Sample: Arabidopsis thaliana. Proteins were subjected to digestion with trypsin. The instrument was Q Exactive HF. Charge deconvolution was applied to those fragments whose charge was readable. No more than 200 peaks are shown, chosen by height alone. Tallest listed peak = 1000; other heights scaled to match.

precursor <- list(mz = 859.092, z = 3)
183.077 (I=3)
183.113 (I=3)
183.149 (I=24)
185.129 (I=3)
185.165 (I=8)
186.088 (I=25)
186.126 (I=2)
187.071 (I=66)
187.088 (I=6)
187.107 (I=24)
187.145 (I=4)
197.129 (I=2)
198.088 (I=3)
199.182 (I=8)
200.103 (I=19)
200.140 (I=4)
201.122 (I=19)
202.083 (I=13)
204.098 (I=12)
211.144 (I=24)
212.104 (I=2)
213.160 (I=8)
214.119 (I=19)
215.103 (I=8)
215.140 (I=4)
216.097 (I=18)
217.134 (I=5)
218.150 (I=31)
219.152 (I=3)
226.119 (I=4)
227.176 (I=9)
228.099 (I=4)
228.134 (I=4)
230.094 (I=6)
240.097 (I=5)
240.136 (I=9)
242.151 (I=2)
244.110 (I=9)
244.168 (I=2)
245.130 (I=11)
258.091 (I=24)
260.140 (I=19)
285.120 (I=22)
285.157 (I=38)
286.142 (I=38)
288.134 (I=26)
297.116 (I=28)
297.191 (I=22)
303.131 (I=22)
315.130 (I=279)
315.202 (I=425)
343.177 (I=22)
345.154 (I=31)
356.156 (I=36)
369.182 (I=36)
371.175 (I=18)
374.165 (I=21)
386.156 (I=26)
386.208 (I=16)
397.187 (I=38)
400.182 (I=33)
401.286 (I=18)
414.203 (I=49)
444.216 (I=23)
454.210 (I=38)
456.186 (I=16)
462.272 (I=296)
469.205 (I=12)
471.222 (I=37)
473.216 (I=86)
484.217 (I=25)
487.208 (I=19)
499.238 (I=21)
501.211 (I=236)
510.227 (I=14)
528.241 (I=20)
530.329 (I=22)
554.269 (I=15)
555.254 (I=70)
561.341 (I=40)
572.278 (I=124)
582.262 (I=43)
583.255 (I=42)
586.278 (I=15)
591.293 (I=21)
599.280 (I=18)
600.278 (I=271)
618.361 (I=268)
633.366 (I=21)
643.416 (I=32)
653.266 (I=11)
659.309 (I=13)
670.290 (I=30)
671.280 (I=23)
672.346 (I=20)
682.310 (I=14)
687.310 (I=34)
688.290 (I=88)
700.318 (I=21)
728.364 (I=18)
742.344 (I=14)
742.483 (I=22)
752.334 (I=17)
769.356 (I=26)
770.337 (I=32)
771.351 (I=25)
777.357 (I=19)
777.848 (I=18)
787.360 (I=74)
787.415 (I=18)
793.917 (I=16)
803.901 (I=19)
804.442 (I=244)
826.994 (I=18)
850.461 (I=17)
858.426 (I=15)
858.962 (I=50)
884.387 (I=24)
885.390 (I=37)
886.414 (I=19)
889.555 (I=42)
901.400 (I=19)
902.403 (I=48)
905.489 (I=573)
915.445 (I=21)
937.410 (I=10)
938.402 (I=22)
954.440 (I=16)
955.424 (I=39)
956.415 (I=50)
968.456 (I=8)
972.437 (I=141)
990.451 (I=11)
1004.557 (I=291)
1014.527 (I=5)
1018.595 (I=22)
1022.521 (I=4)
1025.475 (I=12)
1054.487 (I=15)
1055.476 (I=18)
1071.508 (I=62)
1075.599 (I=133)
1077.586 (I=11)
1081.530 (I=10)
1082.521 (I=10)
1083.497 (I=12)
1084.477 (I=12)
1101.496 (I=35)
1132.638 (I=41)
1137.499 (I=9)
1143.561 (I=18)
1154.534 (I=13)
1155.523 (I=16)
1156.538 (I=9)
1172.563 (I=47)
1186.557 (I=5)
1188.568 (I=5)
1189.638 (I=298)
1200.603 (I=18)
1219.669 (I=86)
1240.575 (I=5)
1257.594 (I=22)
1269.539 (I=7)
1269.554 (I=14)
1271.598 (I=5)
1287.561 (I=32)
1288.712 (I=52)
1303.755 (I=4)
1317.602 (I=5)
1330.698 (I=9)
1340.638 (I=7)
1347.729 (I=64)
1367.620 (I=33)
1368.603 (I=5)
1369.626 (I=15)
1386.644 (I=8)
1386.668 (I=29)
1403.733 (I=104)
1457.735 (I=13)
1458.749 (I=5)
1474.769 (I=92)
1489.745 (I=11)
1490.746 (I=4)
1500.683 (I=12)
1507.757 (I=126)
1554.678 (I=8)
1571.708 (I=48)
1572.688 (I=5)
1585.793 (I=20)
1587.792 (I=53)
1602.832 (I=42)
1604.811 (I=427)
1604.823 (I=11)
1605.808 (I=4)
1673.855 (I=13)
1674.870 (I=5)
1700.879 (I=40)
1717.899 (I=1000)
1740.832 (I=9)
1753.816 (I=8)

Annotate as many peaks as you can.
- y2 +AK, 218.150
- y3 +P, 315.202
- y4 +F, 462.272
- y5 +V, 561.341
- y6 +G, 618.361
- y7 +W, 804.442
- y8 +T, 905.489
- y9 +V, 1004.557
- y10 +A, 1075.599
- y11 +N, 1189.638
- y12 +V, 1288.712
- y13 +D, 1403.733
- y14 +A, 1474.769
- y15 +Q, 1602.832
- y16 +A, 1673.855
- b2 +GE, 187.071
- b3 +Q, 315.130
- b4 +W, 501.211
- b5 +V, 600.278
- b6 +S, 687.310
- b8 +NT, 902.403
- b10 +AQ, 1101.496
- b12 +AD, 1287.561
- b14 +VN, 1500.683
- b15 +A, 1571.708
- y2-H2O, 200.140
- y2-NH3, 201.122
- y3-H2O, 297.191
- y7-NH3, 787.415
- y14-NH3, 1457.735
- y15-NH3, 1585.793
- b5-H2O, 582.262
- b5-NH3, 583.255
- b6-NH3, 670.290
- b8-H2O, 884.387
- b9-H2O, 955.424
- b9-NH3, 956.415
- b10-NH3, 1084.477
- b11-H2O, 1154.534
- b12-H2O, 1269.554
- b15-NH3, 1554.678
- b17-H2O, 1753.816
- a4, 473.216
- internal NA, 186.088
- internal VN-CO, 186.126
- internal VS, 187.107
- internal NT-H2O, 198.088
- internal AQ, 200.103
- internal SN, 202.083
- internal VN, 214.119
- internal DV, 215.103
- internal NT, 216.097
- internal FP-CO, 217.134
- internal WG, 244.110
- internal FP, 245.130
- internal TW-CO, 260.140
- internal SNT-H2O, 285.120
- internal VNA, 285.157
- internal ADV, 286.142
- internal TW, 288.134
- internal SNT, 303.131
- internal WGV, 343.177
- internal TWG, 345.154
- internal SNTA, 374.165
- internal ADVN, 400.182
- y2 13C, 219.152
- y14-NH3 13C, 1458.749
- y16 13C, 1674.870

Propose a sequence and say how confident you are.
GEQWVSNTAQADVNAVTWGVFPAK
Reliability: 99%
Runners-up: nothing close

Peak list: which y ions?
y2, y3, y4, y5, y6, y7, y8, y9, y10, y11, y12, y13, y14, y15 and y16.

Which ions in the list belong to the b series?
b2, b3, b4, b5, b6, b8, b10, b12, b14 and b15.

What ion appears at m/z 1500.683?
Assignment for m/z 1500.683: b14, i.e. the first 14 residues (GEQWVSNTAQADVN), charge 1+.

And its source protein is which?
Methylenetetrahydrofolate reductase (NADH) 2 (MTHFR2, O80585), residues 500 to 523 (other genes whose proteins hold it: 2).